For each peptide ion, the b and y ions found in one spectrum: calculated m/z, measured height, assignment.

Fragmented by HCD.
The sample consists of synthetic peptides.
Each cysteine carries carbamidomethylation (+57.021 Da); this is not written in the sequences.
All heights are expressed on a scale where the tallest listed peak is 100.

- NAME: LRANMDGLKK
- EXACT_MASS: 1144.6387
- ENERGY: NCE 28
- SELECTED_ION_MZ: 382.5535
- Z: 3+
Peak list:
mass 147.113 | y 30 | annotation y1
mass 223.160 | y 18 | annotation y4 2+
mass 228.140 | y 5 | annotation b4 2+
mass 270.192 | y 7 | annotation b2
mass 275.208 | y 19 | annotation y2
mass 280.674 | y 5 | annotation y5 2+
mass 341.230 | y 4 | annotation b3
mass 346.194 | y 4 | annotation y6 2+
mass 388.292 | y 5 | annotation y3
mass 445.313 | y 39 | annotation y4
mass 455.272 | y 100 | annotation b4
mass 560.340 | y 33 | annotation y5
mass 586.313 | y 13 | annotation b5
mass 691.381 | y 5 | annotation y6
mass 701.340 | y 13 | annotation b6
mass 758.361 | y 5 | annotation b7

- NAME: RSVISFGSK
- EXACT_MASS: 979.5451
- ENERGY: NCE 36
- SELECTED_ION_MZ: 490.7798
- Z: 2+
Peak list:
mass 147.113 | y 84 | annotation y1
mass 234.145 | y 70 | annotation y2
mass 244.140 | y 6 | annotation b2
mass 272.166 | y 6 | annotation b5 2+
mass 291.166 | y 54 | annotation y3
mass 343.209 | y 19 | annotation b3
mass 369.213 | y 3 | annotation y7 2+
mass 374.211 | y 1 | annotation b7 2+
mass 438.235 | y 21 | annotation y4
mass 456.293 | y 41 | annotation b4
mass 543.325 | y 100 | annotation b5
mass 638.351 | y 7 | annotation y6
mass 690.393 | y 36 | annotation b6
mass 737.419 | y 1 | annotation y7
mass 747.415 | y 92 | annotation b7
mass 824.451 | y 8 | annotation y8
mass 834.447 | y 42 | annotation b8

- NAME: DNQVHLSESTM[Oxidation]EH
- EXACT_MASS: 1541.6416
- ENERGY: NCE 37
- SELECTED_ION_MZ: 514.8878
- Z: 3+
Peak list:
mass 156.077 | y 100 | annotation y1
mass 230.077 | y 12 | annotation b2
mass 267.105 | y 17 | annotation y4 2+
mass 285.119 | y 14 | annotation y2
mass 358.136 | y 4 | annotation b3
mass 432.155 | y 15 | annotation y3
mass 457.204 | y 3 | annotation b4
mass 462.215 | y 2 | annotation b8 2+
mass 533.202 | y 12 | annotation y4
mass 543.730 | y 7 | annotation y9 2+
mass 594.263 | y 3 | annotation b5
mass 620.234 | y 16 | annotation y5
mass 749.277 | y 4 | annotation y6
mass 794.379 | y 1 | annotation b7
mass 836.309 | y 10 | annotation y7
mass 949.393 | y 6 | annotation y8
mass 1086.452 | y 2 | annotation y9

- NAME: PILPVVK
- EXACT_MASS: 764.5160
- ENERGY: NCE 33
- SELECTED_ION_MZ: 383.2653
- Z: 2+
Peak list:
mass 147.113 | y 43 | annotation y1
mass 211.144 | y 100 | annotation b2
mass 246.181 | y 48 | annotation y2
mass 324.228 | y 36 | annotation b3
mass 345.250 | y 6 | annotation y3
mass 421.281 | y 16 | annotation b4
mass 442.302 | y 83 | annotation y4
mass 520.349 | y 18 | annotation b5
mass 555.386 | y 60 | annotation y5
mass 668.471 | y 26 | annotation y6

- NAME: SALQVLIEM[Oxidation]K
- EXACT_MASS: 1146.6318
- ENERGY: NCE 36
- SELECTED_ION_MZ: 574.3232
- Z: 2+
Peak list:
mass 147.113 | y 17 | annotation y1
mass 159.076 | y 79 | annotation b2
mass 272.160 | y 55 | annotation b3
mass 294.148 | y 92 | annotation y2
mass 325.183 | y 3 | annotation y5 2+
mass 400.219 | y 28 | annotation b4
mass 423.191 | y 59 | annotation y3
mass 499.287 | y 16 | annotation b5
mass 536.275 | y 74 | annotation y4
mass 649.359 | y 100 | annotation y5
mass 748.427 | y 91 | annotation y6
mass 876.486 | y 28 | annotation y7
mass 989.570 | y 11 | annotation y8
mass 1060.607 | y 2 | annotation y9

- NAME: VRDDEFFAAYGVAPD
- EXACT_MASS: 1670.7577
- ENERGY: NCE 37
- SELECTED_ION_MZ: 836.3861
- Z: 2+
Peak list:
mass 134.045 | y 1 | annotation y1
mass 231.098 | y 100 | annotation y2
mass 256.177 | y 2 | annotation b2
mass 302.135 | y 14 | annotation y3
mass 371.204 | y 2 | annotation b3
mass 455.209 | y 4 | annotation b7 2+
mass 486.231 | y 11 | annotation b4
mass 490.727 | y 5 | annotation b8 2+
mass 526.246 | y 1 | annotation b9 2+
mass 615.273 | y 6 | annotation b5
mass 762.342 | y 7 | annotation b6
mass 909.410 | y 8 | annotation b7
mass 910.430 | y 2 | annotation y9
mass 980.447 | y 13 | annotation b8
mass 1051.484 | y 21 | annotation b9
mass 1186.542 | y 6 | annotation y11
mass 1214.548 | y 3 | annotation b10
mass 1271.569 | y 21 | annotation b11
mass 1370.638 | y 7 | annotation b12
mass 1441.675 | y 4 | annotation b13

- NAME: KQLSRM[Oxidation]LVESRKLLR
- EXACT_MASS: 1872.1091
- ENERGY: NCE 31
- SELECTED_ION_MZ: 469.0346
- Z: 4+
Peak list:
mass 175.119 | y 12 | annotation y1
mass 257.161 | y 2 | annotation b2
mass 265.195 | y 1 | annotation y4 2+
mass 288.203 | y 2 | annotation y2
mass 307.193 | y 1 | annotation b5 2+
mass 343.245 | y 1 | annotation y5 2+
mass 370.245 | y 1 | annotation b3
mass 386.761 | y 63 | annotation y6 2+
mass 401.287 | y 1 | annotation y3
mass 451.283 | y 5 | annotation y7 2+
mass 457.277 | y 1 | annotation b4
mass 472.954 | y 1 | annotation y11 3+
mass 486.787 | y 2 | annotation b8 2+
mass 491.617 | y 1 | annotation b12 3+
mass 500.817 | y 7 | annotation y8 2+
mass 501.964 | y 8 | annotation y12 3+
mass 529.312 | y 1 | annotation b13 3+
mass 529.382 | y 3 | annotation y4
mass 539.659 | y 53 | annotation y13 3+
mass 551.308 | y 7 | annotation b9 2+
mass 557.359 | y 4 | annotation y9 2+
mass 567.006 | y 2 | annotation b14 3+
mass 582.345 | y 100 | annotation y14 3+
mass 630.876 | y 2 | annotation y10 2+